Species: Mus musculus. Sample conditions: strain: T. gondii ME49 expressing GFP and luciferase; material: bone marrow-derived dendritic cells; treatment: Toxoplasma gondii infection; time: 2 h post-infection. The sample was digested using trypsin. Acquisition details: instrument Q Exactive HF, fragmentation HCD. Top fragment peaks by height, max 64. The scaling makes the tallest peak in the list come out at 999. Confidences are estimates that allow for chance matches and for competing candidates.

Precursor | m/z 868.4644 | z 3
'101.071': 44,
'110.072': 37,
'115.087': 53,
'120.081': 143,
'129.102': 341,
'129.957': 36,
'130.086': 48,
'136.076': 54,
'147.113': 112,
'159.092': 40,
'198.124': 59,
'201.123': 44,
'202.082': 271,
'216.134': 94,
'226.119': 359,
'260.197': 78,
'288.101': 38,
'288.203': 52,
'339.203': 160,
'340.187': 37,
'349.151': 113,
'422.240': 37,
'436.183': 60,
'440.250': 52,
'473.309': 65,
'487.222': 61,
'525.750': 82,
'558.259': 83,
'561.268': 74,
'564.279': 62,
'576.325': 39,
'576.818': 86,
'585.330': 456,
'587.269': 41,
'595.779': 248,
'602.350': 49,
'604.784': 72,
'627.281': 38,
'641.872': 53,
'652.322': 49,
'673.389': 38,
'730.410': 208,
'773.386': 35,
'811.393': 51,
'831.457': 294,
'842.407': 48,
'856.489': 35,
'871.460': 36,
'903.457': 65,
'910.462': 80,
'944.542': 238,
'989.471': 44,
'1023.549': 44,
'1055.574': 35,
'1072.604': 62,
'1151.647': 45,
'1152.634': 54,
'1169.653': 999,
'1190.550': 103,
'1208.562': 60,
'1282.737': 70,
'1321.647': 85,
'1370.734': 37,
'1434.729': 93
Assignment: SNFSKPELM(ox)ASLLPQLTGAENVLK
Estimated probability: 99%
Alternative assignments: none
Modified residues: oxidation on M9
Chemical formula: C115H191N29O37S
Error: +1.4 ppm
Intensity explained: 88%
Protein match: Nck-associated protein 1-like (Nckap1l, Q8K1X4)
Position in protein: 883-906
Protein's organism: Mus musculus
Neutral mass: 2602.371 Da
Stretches of unproven order: S1-N2, P6-L8, N21-V22
Annotation: 101.071 Imm-Q; 120.081 Imm-F; 129.102 y1-H2O; 130.086 y1-NH3; 147.113 y1; 198.124 int PQ-CO; 201.123 int SL; 202.082 b2; 216.134 int SK; 226.119 int PQ; 260.197 y2; 339.203 int LPQ; 340.187 int PEL; 349.151 b3; 436.183 b4; 440.250 int PQLT; 473.309 y4; 487.222 int PELM(ox); 525.750 b9++; 558.259 int PELM(ox)A; 561.268 b10++; 564.279 b5; 576.325 y11-H2O++; 576.818 y11-NH3++; 585.330 y11++; 595.779 b11-H2O++; 602.350 y5; 604.784 b11++; 641.872 y12++; 652.322 b12-H2O++; 673.389 y6; 730.410 y7; 831.457 y8; 903.457 b8; 944.542 y9; 1055.574 y10-NH3; 1072.604 y10; 1151.647 y11-H2O; 1152.634 y11-NH3; 1169.653 y11; 1190.550 b11-H2O; 1208.562 b11; 1282.737 y12; 1321.647 b12; 1370.734 b13-CH4SO; 1434.729 b13